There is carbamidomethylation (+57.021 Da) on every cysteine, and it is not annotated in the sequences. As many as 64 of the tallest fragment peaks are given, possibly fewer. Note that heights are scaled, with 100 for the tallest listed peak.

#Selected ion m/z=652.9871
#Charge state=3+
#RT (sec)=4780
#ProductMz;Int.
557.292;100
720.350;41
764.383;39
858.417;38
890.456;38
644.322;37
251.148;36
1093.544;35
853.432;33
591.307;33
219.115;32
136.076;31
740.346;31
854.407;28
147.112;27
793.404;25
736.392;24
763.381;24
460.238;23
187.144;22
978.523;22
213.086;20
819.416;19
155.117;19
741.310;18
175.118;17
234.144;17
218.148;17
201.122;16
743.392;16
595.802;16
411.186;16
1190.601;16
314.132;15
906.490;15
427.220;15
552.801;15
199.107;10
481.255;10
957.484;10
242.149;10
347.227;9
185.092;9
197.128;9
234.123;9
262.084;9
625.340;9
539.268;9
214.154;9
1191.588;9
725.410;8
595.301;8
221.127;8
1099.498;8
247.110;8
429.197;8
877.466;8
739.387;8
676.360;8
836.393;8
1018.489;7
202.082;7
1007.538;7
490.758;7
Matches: {"LHFNINNM(+15.99)VDVSPPESK": "99%"}
Calculated mass: 1955.9411 Da; Precursor mass error: -0.8 ppm; Bond coverage: 12 of 16; Protein match: Uncharacterized protein (MEDL_16221, A0A8S3QWV2); Protein's organism: Mytilus edulis; Precursor neutral mass: 1955.939 Da
Fragment annotation:
- y1, 147.112
- y2, 234.144
- b2, 251.148
- internal PES, 314.132
- internal SPPE, 411.186
- b7++, 427.220
- y4, 460.238
- y5, 557.292
- b5, 625.340
- y6, 644.322
- b6, 739.387
- b13-H2O++, 740.346
- y7, 743.392
- b7, 853.432
- y8, 858.417
- y9, 957.484
Apparently also in the isolation window: QLLELQANSAAVESTGQAK/3 at m/z 653.35, with y2 218.148, b2 242.149, y6 591.307, y7 720.350, y8 819.416, y9 890.456

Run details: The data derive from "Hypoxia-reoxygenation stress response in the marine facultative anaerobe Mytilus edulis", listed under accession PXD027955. Sample source (organism): Mytilus edulis. Experimental condition: material: digestive gland mitochondria; extract: phosphoprotein enrichment; treatment: normoxic control. Proteins were proteolysed with trypsin. Note that the instrument was Q Exactive.